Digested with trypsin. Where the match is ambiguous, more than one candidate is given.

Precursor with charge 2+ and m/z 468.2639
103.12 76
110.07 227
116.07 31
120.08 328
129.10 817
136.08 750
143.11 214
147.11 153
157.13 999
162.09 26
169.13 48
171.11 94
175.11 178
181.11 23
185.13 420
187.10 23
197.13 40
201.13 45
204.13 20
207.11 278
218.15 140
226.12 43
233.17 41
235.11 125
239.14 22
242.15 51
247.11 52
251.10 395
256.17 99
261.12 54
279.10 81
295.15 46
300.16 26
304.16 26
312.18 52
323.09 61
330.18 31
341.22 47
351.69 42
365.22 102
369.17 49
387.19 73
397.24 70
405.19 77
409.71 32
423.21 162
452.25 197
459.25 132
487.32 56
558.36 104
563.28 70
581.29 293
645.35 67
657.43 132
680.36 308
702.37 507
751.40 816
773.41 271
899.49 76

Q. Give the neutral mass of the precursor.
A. 934.513 Da, the result of (m/z minus 1.00728) times 2.

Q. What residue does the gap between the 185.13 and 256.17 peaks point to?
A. The observed gap, 71.04, agrees with the residue mass of alanine (A), 71.04.

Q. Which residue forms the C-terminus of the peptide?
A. K = lysine.

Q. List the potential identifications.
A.
- ALAVESFAK	0.99

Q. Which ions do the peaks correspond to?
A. 147.11 -> y1, 218.15 -> y2, 365.22 -> y3, 452.25 -> y4, 581.29 -> y5, 680.36 -> y6, 751.40 -> y7, 185.13 -> b2, 256.17 -> b3, 129.10 -> y1-H2O, 201.13 -> y2-NH3, 563.28 -> y5-H2O, 157.13 -> a2, 171.11 -> internal AV, 207.11 -> internal SF-CO, 235.11 -> internal SF, 300.16 -> internal AVE, 120.08 -> imm. F